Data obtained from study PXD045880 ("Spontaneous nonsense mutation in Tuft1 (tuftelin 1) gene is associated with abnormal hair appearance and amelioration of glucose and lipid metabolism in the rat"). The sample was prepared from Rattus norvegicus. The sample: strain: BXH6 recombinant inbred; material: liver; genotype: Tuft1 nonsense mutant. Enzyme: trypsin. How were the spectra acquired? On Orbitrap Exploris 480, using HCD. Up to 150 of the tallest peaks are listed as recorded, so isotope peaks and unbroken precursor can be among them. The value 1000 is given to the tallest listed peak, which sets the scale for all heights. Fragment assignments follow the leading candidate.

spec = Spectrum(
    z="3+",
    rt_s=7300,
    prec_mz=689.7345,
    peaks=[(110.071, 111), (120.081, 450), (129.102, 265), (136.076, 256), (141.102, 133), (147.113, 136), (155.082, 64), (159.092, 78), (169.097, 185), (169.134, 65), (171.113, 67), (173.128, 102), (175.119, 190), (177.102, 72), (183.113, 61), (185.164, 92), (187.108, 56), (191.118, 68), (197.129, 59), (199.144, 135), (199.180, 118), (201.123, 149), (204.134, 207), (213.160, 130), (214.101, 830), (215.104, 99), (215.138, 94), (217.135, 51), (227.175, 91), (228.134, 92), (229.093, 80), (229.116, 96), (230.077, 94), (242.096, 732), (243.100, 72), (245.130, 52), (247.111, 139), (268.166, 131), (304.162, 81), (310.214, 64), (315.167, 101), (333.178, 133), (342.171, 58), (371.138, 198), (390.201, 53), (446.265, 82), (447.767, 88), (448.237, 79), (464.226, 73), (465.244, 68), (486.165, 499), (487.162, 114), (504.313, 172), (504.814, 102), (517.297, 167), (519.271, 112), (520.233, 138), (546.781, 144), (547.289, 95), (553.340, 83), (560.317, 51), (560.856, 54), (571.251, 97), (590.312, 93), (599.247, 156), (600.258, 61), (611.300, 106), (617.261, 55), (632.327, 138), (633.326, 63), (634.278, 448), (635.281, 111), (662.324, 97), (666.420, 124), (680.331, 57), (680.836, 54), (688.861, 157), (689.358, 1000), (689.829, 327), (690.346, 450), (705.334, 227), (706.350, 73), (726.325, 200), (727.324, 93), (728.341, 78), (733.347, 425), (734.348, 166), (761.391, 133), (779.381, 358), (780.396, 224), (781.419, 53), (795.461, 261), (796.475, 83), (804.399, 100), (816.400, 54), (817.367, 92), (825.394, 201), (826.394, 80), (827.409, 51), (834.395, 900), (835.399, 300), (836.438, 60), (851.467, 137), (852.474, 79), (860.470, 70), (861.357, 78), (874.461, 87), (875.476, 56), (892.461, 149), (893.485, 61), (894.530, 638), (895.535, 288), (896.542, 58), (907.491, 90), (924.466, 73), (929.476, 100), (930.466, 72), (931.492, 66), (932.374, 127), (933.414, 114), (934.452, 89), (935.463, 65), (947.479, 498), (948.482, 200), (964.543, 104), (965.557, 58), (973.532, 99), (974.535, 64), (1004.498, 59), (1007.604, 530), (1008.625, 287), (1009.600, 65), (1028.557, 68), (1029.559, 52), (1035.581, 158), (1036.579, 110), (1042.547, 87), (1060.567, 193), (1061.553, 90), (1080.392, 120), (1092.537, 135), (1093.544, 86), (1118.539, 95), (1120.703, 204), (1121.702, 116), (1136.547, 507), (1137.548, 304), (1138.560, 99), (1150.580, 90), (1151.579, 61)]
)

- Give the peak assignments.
  175.119: y1 | 201.123: a2 | 229.116: b2 | 304.162: y2 | 315.167: internal-TVN | 333.178: b6-NH3++ | 447.767: b8++ | 465.244: y8-H2O++ | 504.313: b9++ | 504.814: b9++ iso1 | 520.233: y4 | 560.856: b10++ | 617.261: y5-NH3 | 634.278: y5 | 635.281: y5 iso1 | 733.347: y6 | 734.348: y6 iso1 | 795.461: b7 | 817.367: y7-NH3 | 834.395: y7 | 835.399: y7 iso1 | 894.530: b8 | 895.535: b8 iso1 | 896.542: b8 iso2 | 929.476: y8-H2O | 930.466: y8-NH3 | 947.479: y8 | 948.482: y8 iso1 | 1007.604: b9 | 1042.547: y9-H2O | 1060.567: y9 | 1120.703: b10 | 1121.702: b10 iso1

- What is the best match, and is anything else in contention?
  DLLKPDLVLLLTVNSEER 90%

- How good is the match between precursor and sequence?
  The m/z should be 689.7281 in theory, so the error is +9.4 ppm.